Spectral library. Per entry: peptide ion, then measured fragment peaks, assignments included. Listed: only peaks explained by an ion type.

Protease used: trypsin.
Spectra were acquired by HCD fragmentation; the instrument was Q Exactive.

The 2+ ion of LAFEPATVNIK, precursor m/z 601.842
84.045	4	E-H2O immonium
84.082	1	K-NH3 immonium
86.097	44	L/I immonium
102.055	3	E immonium
120.081	60	F immonium
129.102	8	y1-H2O
141.102	2	internal PA-CO
147.112	5	y1
157.133	25	a2
169.097	3	internal PA
173.129	2	internal TV-CO
185.128	33	b2
191.118	6	internal AF-CO
200.139	3	internal NI-CO
201.123	3	internal TV
219.112	7	internal AF
228.134	4	internal NI
249.123	19	internal FE-CO
252.134	1	internal PAT-H2O
260.197	1	y2
270.145	3	internal PAT
277.118	27	internal FE
315.166	1	internal TVN
327.202	3	internal VNI
332.197	18	b3
348.154	5	internal AFE
369.214	3	internal PATV
371.726	42	y7 2+
374.240	11	y3
433.244	7	a4
461.238	6	b4
473.308	5	y4
483.256	5	internal PATVN
500.775	1	y9-H2O 2+
574.354	9	y5
596.342	8	internal PATVNI
645.391	6	y6
724.434	1	y7-H2O
742.444	100	y7
853.478	7	y8-H2O
854.467	3	y8-NH3
871.485	12	y8
1018.556	17	y9
1089.601	6	y10
Estimated confidence: 0.99

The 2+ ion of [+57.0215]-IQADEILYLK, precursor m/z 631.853
101.071	9	Q immonium
102.056	9	E immonium
129.102	18	y1-H2O
130.086	8	y1-NH3
136.076	23	Y immonium
143.118	100	a1
147.113	16	y1
171.113	7	b1
260.197	7	y2
271.177	3	a2
299.171	13	b2
370.208	3	b3
423.260	7	y3
429.197	4	internal ADEI
536.350	4	y4
614.281	3	b5
727.358	3	b6
893.499	5	y7
964.535	22	y8
1075.569	7	y9-NH3
1092.594	8	y9
Estimated confidence: 0.90